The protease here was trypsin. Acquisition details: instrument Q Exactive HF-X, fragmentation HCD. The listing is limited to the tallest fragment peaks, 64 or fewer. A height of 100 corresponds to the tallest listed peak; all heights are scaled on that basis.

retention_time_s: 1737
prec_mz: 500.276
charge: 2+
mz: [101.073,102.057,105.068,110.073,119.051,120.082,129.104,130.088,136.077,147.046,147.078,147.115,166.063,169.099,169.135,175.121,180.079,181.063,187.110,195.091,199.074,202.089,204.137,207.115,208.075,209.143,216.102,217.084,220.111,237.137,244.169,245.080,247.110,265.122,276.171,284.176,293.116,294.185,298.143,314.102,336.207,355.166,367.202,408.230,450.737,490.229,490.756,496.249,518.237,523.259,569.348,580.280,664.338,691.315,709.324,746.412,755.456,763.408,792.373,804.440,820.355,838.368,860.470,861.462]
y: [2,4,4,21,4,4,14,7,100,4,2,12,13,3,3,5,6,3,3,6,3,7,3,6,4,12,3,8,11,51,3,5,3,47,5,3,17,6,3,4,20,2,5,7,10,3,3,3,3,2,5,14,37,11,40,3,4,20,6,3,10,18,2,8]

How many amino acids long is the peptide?
Peptide length = 9 residues.

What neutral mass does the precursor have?
By the relation M = (m/z − 1.00728) × 2, M is 998.537 Da.

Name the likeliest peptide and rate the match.
VHVPAEGYK, probability 90%

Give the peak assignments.
imm. E = 102.06, imm. H = 110.07, y(1)-H2O = 129.10, y(1)-NH3 = 130.09, imm. Y = 136.08, y(1) = 147.12, int(PA) = 169.10, a(2) = 209.14, b(2) = 237.14, int(PAE) = 298.14, b(3) = 336.21, int(PAEG) = 355.17, y(3) = 367.20, y(8)++ = 450.74, y(4) = 496.25, y(6) = 664.34, y(7) = 763.41